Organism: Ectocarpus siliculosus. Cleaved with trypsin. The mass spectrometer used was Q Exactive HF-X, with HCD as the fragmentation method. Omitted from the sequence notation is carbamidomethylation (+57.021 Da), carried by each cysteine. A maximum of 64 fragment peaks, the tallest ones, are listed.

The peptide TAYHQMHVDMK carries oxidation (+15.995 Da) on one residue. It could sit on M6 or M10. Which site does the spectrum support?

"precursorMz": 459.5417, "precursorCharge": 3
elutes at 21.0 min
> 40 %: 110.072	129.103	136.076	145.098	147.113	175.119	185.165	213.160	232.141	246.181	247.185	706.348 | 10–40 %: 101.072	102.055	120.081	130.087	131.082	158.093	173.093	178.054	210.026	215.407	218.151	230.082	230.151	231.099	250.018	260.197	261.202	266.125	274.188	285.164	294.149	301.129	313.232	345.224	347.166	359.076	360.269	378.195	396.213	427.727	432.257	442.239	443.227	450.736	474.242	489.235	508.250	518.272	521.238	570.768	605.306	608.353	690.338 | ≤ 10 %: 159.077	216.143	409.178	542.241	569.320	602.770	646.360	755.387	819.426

Site assignment: M10 (TAYHQMHVDM(ox)K). Putting the modification on M10 matches y2 at 294.149, y3 at 409.178 and y4 at 508.250; putting it on M6 does not.

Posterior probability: 99%
Ions assigned: Q immonium at 101.07, H immonium at 110.07, y1-H2O at 129.10, y1-NH3 at 130.09, Y immonium at 136.08, a2 at 145.10, y1 at 147.11, b2 at 173.09, y2-CH4SO at 230.15, y2 at 294.15, y3 at 409.18, y8-CH4SO^2 at 489.24, y4 at 508.25, y8^2 at 521.24, b9^2 at 542.24, y9-CH4SO^2 at 570.77, y9^2 at 602.77